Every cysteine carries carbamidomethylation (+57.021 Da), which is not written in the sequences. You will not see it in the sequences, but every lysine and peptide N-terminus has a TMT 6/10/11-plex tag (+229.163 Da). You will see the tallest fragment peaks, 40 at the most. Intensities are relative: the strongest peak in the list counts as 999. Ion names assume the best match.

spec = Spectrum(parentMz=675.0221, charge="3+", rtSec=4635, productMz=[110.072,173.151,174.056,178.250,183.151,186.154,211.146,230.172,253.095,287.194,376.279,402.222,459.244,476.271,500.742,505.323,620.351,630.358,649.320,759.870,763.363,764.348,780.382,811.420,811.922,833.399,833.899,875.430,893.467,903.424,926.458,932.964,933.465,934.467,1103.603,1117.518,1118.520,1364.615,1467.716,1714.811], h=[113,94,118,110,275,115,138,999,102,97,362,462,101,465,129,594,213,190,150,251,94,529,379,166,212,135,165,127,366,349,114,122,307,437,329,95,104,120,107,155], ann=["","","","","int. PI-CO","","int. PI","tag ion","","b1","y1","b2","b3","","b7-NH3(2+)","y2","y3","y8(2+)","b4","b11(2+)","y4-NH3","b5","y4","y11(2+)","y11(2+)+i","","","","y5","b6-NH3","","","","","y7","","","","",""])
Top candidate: GDGW[Trp->Kynurenin]DRPILCDEK
Match confidence: highly likely
Molecular formula: C81[13C]8H141N21[15N]2O28S
Error: +9.8 ppm
Share of listed intensity explained: 67%
Bonds covered: 11 of 12
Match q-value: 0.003
Protein match: Aldehyde oxidase and xanthine dehydrogenase molybdopterin binding (Dhaf_3146, B8G1B6)
Protein positions: 262-274
Protein's organism: Desulfitobacterium hafniense

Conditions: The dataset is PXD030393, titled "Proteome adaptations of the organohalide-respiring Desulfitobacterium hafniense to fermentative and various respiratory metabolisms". Origin (species): Desulfitobacterium hafniense DCB-2. Sample details: strain: DCB-2; material: cells; extract: OFF-Gel peptide fraction; fraction: 01. Digestion protease: trypsin. Instrument: Orbitrap Fusion Lumos; fragmentation: HCD.